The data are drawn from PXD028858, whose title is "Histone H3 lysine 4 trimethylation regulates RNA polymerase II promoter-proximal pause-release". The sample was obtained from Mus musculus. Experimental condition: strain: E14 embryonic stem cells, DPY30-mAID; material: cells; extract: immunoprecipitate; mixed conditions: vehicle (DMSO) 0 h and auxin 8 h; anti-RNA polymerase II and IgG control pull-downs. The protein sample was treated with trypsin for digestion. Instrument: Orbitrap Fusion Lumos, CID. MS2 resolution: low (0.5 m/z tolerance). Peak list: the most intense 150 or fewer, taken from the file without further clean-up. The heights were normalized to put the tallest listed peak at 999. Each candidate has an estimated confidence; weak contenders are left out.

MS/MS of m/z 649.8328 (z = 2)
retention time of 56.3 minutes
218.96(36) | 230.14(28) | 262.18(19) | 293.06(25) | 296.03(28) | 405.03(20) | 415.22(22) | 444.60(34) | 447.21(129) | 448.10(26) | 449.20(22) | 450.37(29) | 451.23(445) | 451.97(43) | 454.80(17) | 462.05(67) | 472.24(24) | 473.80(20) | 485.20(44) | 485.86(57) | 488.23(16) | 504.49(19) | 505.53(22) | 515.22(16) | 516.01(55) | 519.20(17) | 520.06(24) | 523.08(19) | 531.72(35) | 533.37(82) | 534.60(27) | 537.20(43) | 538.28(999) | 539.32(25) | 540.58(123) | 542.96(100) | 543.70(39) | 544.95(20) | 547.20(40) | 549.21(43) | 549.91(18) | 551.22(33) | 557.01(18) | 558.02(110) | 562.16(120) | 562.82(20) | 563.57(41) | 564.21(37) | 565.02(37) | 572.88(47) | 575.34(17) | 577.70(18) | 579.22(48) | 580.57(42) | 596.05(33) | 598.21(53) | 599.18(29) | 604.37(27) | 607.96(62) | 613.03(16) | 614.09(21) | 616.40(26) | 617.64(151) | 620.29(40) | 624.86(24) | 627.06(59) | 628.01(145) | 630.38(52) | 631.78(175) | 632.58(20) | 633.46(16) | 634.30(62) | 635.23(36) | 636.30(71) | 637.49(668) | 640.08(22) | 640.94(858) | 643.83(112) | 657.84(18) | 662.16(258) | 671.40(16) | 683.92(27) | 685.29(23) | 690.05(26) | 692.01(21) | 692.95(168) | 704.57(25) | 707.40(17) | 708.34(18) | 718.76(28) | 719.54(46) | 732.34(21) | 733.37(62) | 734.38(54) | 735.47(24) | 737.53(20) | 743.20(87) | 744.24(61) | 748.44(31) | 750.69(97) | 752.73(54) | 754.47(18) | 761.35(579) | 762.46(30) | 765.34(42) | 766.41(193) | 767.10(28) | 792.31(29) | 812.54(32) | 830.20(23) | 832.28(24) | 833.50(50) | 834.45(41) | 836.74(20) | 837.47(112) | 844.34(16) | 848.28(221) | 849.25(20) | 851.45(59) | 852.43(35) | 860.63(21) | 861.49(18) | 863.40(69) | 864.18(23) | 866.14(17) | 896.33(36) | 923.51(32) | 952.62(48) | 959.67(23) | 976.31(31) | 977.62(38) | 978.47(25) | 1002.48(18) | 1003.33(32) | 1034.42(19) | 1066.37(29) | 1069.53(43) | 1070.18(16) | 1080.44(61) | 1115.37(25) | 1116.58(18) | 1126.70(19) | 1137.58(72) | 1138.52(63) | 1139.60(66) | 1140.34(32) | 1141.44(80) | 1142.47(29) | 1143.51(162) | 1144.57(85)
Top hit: AM[+15.9949]QDAEVSK[+304.2071] (prob. 99%)
Modified residues: oxidation on M2 and a TMTpro tag on K9
Theoretical neutral mass: 1297.6509 Da
Explained intensity: 45%
Bond coverage: 6 of 8
Protein match: Stress-70 protein, mitochondrial (Hspa9, P38647)
Residues: 369-377
Neutral mass: 1297.651 Da
Order not fixed by the main ion series: A1-M2, Q3-D4
Identified fragments:
- 451.23: y1
- 538.28: y2
- 637.49: y3
- 766.41: y4
- 837.47: y5
- 1080.44: y7
- 218.96: b2
- 462.05: b4
- 662.16: b6
- 761.35: b7
- 848.28: b8
- 748.44: y4-H2O
- 743.20: b7-H2O
- 640.94: prec-H2O 2+
- 539.32: y2 13C
- 762.46: b7 13C
- 849.25: b8 13C